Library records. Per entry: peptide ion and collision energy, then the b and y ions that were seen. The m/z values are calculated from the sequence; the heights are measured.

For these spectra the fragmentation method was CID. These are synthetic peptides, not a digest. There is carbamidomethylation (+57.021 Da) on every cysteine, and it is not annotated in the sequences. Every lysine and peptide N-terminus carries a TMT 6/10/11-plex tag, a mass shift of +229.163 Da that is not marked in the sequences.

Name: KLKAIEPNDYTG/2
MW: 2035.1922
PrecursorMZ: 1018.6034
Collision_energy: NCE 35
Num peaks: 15
587.428 5 b1
666.273 5 y6
685.971 34 b6++
700.512 2 b2
734.497 1 b7++
791.518 7 b8++
849.032 100 b9++
930.564 15 b10++
981.087 9 b11++
1057.770 4 b3
1128.807 4 b4
1241.891 7 b5
1336.695 2 y10
1370.934 16 b6
1449.779 2 y11

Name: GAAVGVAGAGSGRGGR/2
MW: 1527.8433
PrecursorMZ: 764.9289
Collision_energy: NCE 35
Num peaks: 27
287.192 14 b1
289.162 7 y3
358.229 43 b2
429.266 79 b3
528.334 79 b4
585.356 64 b5
586.318 21 y14++
620.852 36 b13++
621.837 7 y15++
646.338 7 y7
677.873 93 b15++
684.424 71 b6
717.375 21 y8
755.461 100 b7
774.397 7 y9
812.483 29 b8
845.434 57 y10
883.520 36 b9
940.541 14 b10
944.502 14 y11
1001.523 50 y12
1027.573 14 b11
1084.595 7 b12
1100.592 21 y13
1171.629 7 y14
1240.696 14 b13
1354.739 29 b15

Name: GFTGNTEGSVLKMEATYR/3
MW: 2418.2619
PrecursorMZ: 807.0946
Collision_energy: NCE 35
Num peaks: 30
287.192 7 b1
434.260 14 b2
510.267 43 y4
535.308 14 b3
564.308 7 y7++
592.329 7 b4
620.850 7 y8++
639.310 14 y5
670.384 14 y9++
706.372 29 b5
713.900 7 y10++
742.411 86 y11++
770.350 36 y6
825.467 57 b12++
857.456 14 y13++
890.987 21 b13++
914.477 7 y14++
936.462 36 b7
942.988 29 y15++
955.508 100 b14++
991.027 36 b15++
993.484 43 b8
1041.551 21 b16++
1067.046 14 y17++
1080.516 14 b9
1123.082 71 b17++
1127.608 14 y7
1179.584 7 b10
1240.692 14 y8
1292.668 7 b11

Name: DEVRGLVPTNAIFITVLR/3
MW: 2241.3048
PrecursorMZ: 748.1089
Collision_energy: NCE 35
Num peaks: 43
288.203 1 y2
345.197 16 b1
365.208 7 b4++
387.271 2 y3
393.719 5 b5++
450.261 12 b6++
474.240 23 b2
488.319 8 y4
499.795 18 b7++
548.322 4 b8++
573.308 6 b3
574.345 2 y10++
598.845 8 b9++
601.403 15 y5
622.872 6 y11++
655.867 41 b10++
672.406 2 y12++
691.385 100 b11++
728.948 6 y13++
729.409 3 b4
748.472 2 y6
786.431 2 b5
821.462 55 b13++
835.509 2 y15++
861.556 27 y7
878.004 20 b14++
885.043 86 y16++
899.515 7 b6
928.528 17 b15++
932.593 14 y8
949.565 34 y17++
978.062 6 b16++
998.583 23 b7
1034.604 11 b17++
1046.636 13 y9
1147.683 7 y10
1244.736 34 y11
1310.727 2 b10
1343.805 2 y12
1381.764 3 b11
1456.889 1 y13
1494.848 1 b12
1513.910 4 y14

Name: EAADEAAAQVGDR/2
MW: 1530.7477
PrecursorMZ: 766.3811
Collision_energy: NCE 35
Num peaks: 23
347.167 3 y3
358.688 1 y7++
359.213 22 b1
430.250 16 b2
446.236 4 y4
501.287 15 b3
574.294 3 y5
616.314 99 b4
645.331 11 y6
716.369 13 y7
745.357 42 b5
787.406 34 y8
816.394 28 b6
887.431 29 b7
916.448 100 y9
958.468 19 b8
1031.475 21 y10
1086.526 23 b9
1102.512 21 y11
1173.549 31 y12
1185.595 12 b10
1242.616 2 b11
1357.643 41 b12

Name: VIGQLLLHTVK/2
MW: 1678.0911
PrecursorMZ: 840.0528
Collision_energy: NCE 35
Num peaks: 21
329.239 42 b1
376.276 100 y1
442.323 33 b2
475.344 33 y2
499.344 8 b3
576.392 67 y3
602.884 17 b9++
627.403 50 b4
675.937 25 y10++
713.451 100 y4
740.487 67 b5
826.535 42 y5
853.571 75 b6
939.619 50 y6
966.655 100 b7
1052.703 25 y7
1103.714 42 b8
1204.761 17 b9
1237.783 58 y9
1303.830 42 b10
1350.867 50 y10

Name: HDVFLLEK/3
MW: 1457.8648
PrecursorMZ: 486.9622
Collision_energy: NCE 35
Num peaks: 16
291.166 4 b3++
309.705 16 y3++
364.700 31 b4++
366.247 9 y4++
367.229 4 b1
376.276 49 y1
421.242 95 b5++
439.781 13 y5++
505.318 100 y2
542.305 83 b7++
581.324 14 b3
618.402 46 y3
728.393 29 b4
731.486 4 y4
841.477 28 b5
954.561 2 b6

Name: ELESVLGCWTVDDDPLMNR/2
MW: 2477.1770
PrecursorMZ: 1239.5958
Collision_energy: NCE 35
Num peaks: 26
359.213 2 b1
472.297 4 b2
601.339 12 b3
630.339 100 y5
688.371 11 b4
745.366 13 y6
787.440 15 b5
860.393 12 y7
900.524 18 b6
957.545 8 b7
975.420 10 y8
1074.488 6 y9
1117.576 8 b8
1175.536 8 y10
1303.655 6 b9
1361.615 7 y11
1404.703 6 b10
1503.771 4 b11
1521.646 4 y12
1578.667 20 y13
1618.798 15 b12
1691.752 9 y14
1733.825 18 b13
1790.820 2 y15
1848.852 45 b14
1877.852 6 y16

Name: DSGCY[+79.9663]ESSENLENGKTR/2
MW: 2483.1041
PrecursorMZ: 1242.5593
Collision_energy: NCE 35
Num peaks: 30
345.197 3 b1
432.229 3 b2
489.251 2 b3
633.424 2 y3
649.281 3 b4
688.870 1 y10++
690.446 8 y4
804.489 27 y5
892.311 2 b5
918.422 1 y13++
933.531 10 y6
998.438 2 y14++
1021.354 82 b6
1026.948 4 y15++
1046.616 8 y7
1070.464 100 y16++
1108.386 4 b7
1155.504 15 b16++
1160.658 29 y8
1195.418 28 b8
1289.701 9 y9
1324.460 8 b9
1376.733 7 y10
1438.503 4 b10
1463.765 14 y11
1551.587 4 b11
1592.808 2 y12
1680.630 10 b12
1794.673 3 b13
1835.837 1 y13

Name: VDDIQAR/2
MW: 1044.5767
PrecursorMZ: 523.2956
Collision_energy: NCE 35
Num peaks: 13
175.119 5 y1
246.156 2 y2
301.666 3 y5++
329.239 6 b1
374.215 2 y3
444.266 26 b2
487.299 92 y4
559.292 100 b3
602.326 24 y5
672.377 11 b4
717.353 9 y6
800.435 16 b5
871.472 13 b6

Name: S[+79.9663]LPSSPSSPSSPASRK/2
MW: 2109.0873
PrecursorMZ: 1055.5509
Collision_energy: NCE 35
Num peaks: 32
376.276 20 y1
397.169 11 b1
510.253 6 b2
532.377 5 y2
573.327 2 y9++
619.409 13 y3
665.370 19 y11++
690.446 6 y4
694.337 2 b4
708.886 1 y12++
752.402 3 y13++
781.369 4 b5
787.499 58 y5
800.928 39 y14++
857.470 68 y15++
867.917 6 b15++
874.531 25 y6
878.422 5 b6
961.563 18 y7
965.454 6 b7
1058.616 28 y8
1145.648 26 y9
1149.539 5 b9
1232.680 9 y10
1236.571 2 b10
1329.732 100 y11
1416.764 17 y12
1491.693 5 b13
1503.797 4 y13
1600.849 95 y14
1713.933 24 y15
1734.826 6 b15

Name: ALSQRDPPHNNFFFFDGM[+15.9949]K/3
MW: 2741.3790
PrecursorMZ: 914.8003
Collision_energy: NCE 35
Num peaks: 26
376.276 17 y1
414.291 11 b2
450.759 56 b6++
580.333 33 y3
616.341 6 b9++
629.382 11 b4
673.362 11 b10++
695.360 6 y4
699.342 6 y9++
730.384 11 b11++
803.918 17 b12++
824.893 6 y11++
842.428 11 y5
873.419 11 y12++
877.452 11 b13++
900.510 83 b6
921.945 11 y13++
950.986 6 b14++
989.496 6 y6
1024.521 11 b15++
1082.034 100 b16++
1136.565 11 y7
1165.055 6 y17++
1184.062 6 b18++
1221.597 6 y18++
1283.633 6 y8

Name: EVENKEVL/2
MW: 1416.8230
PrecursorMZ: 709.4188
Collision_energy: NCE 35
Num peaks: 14
359.213 8 b1
416.260 3 y5++
458.281 4 b2
480.782 8 y6++
530.316 12 y7++
587.324 12 b3
594.337 81 b6++
643.871 100 b7++
717.471 2 y4
831.514 9 y5
960.556 8 y6
1058.625 1 b5
1059.625 9 y7
1187.667 2 b6